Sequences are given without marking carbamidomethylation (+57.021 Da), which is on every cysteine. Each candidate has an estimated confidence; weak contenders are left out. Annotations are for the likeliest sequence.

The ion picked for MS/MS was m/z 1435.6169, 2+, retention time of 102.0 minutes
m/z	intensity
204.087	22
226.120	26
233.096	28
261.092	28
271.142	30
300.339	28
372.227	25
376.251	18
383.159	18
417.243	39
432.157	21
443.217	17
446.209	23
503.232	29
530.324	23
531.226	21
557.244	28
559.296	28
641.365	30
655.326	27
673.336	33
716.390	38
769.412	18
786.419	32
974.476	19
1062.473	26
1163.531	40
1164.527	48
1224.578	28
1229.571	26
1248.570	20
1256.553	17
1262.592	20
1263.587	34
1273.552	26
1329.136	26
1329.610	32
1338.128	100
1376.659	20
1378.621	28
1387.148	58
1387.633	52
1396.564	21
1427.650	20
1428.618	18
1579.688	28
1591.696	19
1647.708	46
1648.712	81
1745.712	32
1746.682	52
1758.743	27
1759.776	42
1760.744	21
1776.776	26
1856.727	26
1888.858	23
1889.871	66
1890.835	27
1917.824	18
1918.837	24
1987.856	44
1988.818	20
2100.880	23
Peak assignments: y_3 +HEK(+4.03) 417.243 | y_4 +I 530.324 | y_6 +GE 716.390 | y_8 +EE 974.476 | b_5 503.232 | b_7 +GL 673.336 | b_8 +I 786.419 | y_5-H2O 641.365 | y_11-H3PO4 1229.571 | y_12-H3PO4 1396.564 | b_7-H2O 655.326
Peptide candidates: {"VQSGMGLILQGYES(+79.97)GS(+79.97)EEEGEIHEK(+4.03)": "85%"}
Intensity explained: 16%
Backbone bonds with an ion: 7 of 24
Species: Homo sapiens
Measured neutral mass: 2869.219 Da
Order not shown by the fragments: V1-M5, G6-L7, L9-E17, G20-E21, H23-K25

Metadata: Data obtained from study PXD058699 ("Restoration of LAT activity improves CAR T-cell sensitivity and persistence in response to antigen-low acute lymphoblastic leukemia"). The sample derives from Homo sapiens. Sample details: strain: Jurkat (CD22BBz CAR clone) co-incubated with NALM6; material: cells; time: 15 min co-incubation; extract: phosphopeptides (TiO2 and Fe-NTA enrichment); fraction: high pH fraction 11. Proteins were subjected to digestion with trypsin. Instrument: Q Exactive HF-X (fragmentation by HCD).